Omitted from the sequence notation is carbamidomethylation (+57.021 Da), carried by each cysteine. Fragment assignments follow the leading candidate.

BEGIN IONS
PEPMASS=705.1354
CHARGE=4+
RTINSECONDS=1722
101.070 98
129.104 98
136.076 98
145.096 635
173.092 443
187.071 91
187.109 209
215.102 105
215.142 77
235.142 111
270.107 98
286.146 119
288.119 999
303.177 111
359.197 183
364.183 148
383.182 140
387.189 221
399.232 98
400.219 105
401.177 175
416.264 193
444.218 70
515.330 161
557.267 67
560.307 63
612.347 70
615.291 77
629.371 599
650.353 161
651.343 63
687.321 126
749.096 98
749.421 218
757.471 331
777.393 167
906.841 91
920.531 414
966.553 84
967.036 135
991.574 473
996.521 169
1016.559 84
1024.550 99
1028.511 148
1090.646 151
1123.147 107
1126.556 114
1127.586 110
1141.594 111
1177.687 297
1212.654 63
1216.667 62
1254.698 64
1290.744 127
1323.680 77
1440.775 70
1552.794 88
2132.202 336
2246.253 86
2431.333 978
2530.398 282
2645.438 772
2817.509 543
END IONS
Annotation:
- y3, 303.177
- y4, 416.264
- y5, 515.330
- y6, 629.371
- y7, 757.471
- y8, 920.531
- y9, 991.574
- y10, 1090.646
- y11, 1177.687
- y12, 1290.744
- y17(2+), 966.553
- y19, 2132.202
- y20(2+), 1123.147
- y20(3+), 749.096
- y22, 2431.333
- y23, 2530.398
- y24, 2645.438
- b2, 173.092
- b3, 288.119
- b4, 387.189
- y3-NH3, 286.146
- y4-NH3, 399.232
- y6-NH3, 612.347
- b3-H2O, 270.107
- a2, 145.096
- parent, 2817.509
- int(AD), 187.071
- int(SV), 187.109
- int(DV), 215.102
- Imm-Y, 136.076
Rank 1: TADVGELTVEERNLLSVAYKNVIGAR (99%)
Modifications: none
Chemical formula: C122H205N35O41
Calculated mass: 2816.5032 Da
Mass error: +3.3 ppm
Bond coverage: 16 of 25
Precursor neutral mass: 2816.512 Da
Order not shown by the fragments: T1-A2, G5-E6, T8-V9, E10-L14, G24-R26

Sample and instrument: Conditions of this sample: organism: Hordeum vulgare; strain: Golden Promise; material: embryo; extract: phosphopeptide enrichment (HAMMOC, titania). The peptides come from proteins digested with trypsin. Instrument used: TripleTOF 5600.